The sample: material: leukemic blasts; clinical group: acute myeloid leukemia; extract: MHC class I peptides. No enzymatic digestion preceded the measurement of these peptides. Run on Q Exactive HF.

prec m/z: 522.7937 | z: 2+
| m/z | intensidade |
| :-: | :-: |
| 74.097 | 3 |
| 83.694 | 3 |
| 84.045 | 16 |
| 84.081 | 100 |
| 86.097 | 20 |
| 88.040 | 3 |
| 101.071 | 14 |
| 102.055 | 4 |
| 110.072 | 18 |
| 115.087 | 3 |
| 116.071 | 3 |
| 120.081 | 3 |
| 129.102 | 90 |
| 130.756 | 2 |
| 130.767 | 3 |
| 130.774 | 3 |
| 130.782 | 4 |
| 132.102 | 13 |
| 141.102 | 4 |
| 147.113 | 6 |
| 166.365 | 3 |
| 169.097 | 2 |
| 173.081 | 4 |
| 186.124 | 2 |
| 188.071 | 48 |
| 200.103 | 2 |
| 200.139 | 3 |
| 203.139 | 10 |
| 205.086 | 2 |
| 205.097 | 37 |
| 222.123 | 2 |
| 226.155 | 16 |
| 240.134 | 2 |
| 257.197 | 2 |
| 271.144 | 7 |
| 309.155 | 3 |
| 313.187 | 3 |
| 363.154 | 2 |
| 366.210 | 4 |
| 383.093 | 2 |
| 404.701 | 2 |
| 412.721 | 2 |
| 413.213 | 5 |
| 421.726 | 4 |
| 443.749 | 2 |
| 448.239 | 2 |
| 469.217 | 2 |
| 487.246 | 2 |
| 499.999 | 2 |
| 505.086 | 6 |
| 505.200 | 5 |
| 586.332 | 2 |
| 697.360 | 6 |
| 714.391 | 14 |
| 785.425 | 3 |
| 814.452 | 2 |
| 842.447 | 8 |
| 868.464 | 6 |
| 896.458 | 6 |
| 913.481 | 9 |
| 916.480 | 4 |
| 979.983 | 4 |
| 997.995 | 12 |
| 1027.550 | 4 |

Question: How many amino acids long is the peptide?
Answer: The peptide is 9 residues long.

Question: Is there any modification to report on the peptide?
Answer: No, there is none to report.

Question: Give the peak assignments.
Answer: 132.102 (y1 +L), 203.139 (y2 +A), 916.480 (y8), 586.332 (b5), 714.391 (b6 +Q), 842.447 (b7 +Q), 421.726 (b7 2+), 913.481 (b8 +A), 313.187 (y3-H2O), 697.360 (b6-NH3), 412.721 (b7-H2O 2+), 413.213 (b7-NH3 2+), 896.458 (b8-NH3), 448.239 (b8-H2O 2+), 814.452 (a7), 84.045 (E-H2O immonium), 84.081 (K-NH3 immonium), 86.097 (L/I immonium), 101.071 (Q immonium), 102.055 (E immonium)

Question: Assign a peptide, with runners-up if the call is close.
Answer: KTREAQQAL
Match confidence: 0.99